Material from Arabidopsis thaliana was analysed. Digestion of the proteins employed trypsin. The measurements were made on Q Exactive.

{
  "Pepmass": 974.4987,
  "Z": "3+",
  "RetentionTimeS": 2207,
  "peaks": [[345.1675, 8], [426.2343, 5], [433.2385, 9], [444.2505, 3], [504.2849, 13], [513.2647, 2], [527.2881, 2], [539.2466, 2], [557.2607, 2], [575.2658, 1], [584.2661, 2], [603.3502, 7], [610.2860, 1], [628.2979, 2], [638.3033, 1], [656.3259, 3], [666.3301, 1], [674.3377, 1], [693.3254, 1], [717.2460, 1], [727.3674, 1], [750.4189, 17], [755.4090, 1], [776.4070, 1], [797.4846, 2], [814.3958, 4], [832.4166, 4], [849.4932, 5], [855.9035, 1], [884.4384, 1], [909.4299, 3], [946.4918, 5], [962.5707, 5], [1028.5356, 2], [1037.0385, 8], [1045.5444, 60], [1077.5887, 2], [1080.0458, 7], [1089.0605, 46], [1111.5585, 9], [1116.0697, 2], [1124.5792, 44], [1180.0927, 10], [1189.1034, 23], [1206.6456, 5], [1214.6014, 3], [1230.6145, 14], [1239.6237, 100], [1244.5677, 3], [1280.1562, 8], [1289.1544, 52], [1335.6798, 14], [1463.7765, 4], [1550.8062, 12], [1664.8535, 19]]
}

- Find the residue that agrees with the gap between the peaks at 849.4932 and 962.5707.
  A difference of 113.0775 is observed; it matches leucine or isoleucine (L/I), residue mass 113.0841.

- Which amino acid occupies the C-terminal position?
  K, lysine.

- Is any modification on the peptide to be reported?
  No reportable modification.

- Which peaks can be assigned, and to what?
  433.2385 is y5, 504.2849 is y6 +A, 603.3502 is y7 +V, 750.4189 is y8 +F, 849.4932 is y9 +V, 962.5707 is y10 +L, 1077.5887 is y11 +D, 1206.6456 is y12 +E, 1335.6798 is y13 +E, 1463.7765 is y14 +K, 1550.8062 is y15 +S, 1664.8535 is y16 +N, 946.4918 is y18²⁺ +NL, 1045.5444 is y20²⁺ +PT, 1089.0605 is y21²⁺ +S, 1124.5792 is y22²⁺ +A, 1189.1034 is y23²⁺ +E, 1239.6237 is y24²⁺ +T, 1289.1544 is y25²⁺ +V, 444.2505 is b5, 674.3377 is b7 +TE, 832.4166 is b9 +AS, 1037.0385 is y20-NH3²⁺, 1080.0458 is y21-H2O²⁺, 1116.0697 is y22-NH3²⁺, 1180.0927 is y23-H2O²⁺, 1230.6145 is y24-H2O²⁺, 1280.1562 is y25-H2O²⁺, 426.2343 is b5-H2O, 527.2881 is b6-H2O, 656.3259 is b7-H2O, 727.3674 is b8-H2O, 814.3958 is b9-H2O

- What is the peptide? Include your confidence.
    ASSVVTEASPTNLNSKEEDLVFVAGATGK (almost certain, 99%)

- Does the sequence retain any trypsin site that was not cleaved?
  The peptide has 1, after K16.

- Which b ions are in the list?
  b5, b7 and b9.